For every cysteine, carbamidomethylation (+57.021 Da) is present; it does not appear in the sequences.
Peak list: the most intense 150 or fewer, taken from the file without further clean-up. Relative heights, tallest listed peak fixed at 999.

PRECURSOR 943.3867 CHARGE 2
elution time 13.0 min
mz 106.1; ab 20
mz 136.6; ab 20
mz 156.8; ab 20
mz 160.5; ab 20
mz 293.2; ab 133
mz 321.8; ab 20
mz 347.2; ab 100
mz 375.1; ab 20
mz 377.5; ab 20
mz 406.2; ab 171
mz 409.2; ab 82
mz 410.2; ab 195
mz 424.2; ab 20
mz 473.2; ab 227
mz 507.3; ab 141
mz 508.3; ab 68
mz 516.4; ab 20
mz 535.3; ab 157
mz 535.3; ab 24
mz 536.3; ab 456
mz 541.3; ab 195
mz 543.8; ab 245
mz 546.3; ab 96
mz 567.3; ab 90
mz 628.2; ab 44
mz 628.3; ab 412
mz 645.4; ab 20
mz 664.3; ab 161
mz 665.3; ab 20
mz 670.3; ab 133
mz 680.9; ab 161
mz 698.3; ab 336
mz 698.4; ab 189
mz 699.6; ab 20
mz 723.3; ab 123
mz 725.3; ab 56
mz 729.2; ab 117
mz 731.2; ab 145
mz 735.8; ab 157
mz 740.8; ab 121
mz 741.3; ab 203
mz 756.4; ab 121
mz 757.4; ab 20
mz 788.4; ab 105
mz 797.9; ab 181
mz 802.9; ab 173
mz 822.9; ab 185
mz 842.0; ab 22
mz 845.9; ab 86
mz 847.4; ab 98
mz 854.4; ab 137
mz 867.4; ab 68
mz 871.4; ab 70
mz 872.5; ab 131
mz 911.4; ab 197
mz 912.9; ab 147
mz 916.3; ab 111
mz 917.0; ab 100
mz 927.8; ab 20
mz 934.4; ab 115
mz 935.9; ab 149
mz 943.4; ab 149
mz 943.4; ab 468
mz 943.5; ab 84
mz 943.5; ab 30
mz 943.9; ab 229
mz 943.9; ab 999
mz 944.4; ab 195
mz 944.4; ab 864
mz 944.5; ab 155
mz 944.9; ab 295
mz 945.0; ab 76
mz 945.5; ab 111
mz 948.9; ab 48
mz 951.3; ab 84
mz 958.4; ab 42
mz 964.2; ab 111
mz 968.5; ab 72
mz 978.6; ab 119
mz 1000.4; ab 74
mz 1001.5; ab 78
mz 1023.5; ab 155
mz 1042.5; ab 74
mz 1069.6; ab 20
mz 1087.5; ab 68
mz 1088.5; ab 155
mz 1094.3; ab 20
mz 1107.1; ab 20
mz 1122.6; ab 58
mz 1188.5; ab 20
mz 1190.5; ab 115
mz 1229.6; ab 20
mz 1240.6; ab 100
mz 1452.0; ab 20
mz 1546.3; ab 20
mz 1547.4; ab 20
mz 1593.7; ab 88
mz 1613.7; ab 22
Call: YEIEYTSDEKPYSM[Oxidation]D (prob. 99%)
Elemental formula: C82H116N16O33S
Theoretical neutral mass: 1884.7611 Da
Precursor error: -1.2 ppm
Intensity explained: 20%
Cleavages seen: 9 of 14
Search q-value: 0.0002
Termini: one end was not made by the enzyme
Residues the ladder does not order: Y1-E2, P11-D15
Peak annotations:
b2	293.2
b3	406.2
a4	507.3
b4	535.3
y5	628.3
a5	670.3
b5	698.3
y12(2+)	740.8
y6	756.4
y6+i	757.4
y13-H2O(2+)	788.4
y7-H2O	867.4
p-H2O(2+)	934.4
y8	1000.4
b8	1001.5
y9-H2O	1069.6
y9	1087.5
y10	1188.5
b10-H2O	1240.6
y13	1593.7

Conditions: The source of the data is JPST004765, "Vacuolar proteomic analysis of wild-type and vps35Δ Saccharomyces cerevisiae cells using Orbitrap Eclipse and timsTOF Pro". Sample source (organism): Saccharomyces cerevisiae. Sample conditions: strain: BY4741; material: isolated vacuoles; genotype: wild type; time: stationary phase. The protease used was trypsin. Fragment masses are of low resolution, good to about 0.5 m/z.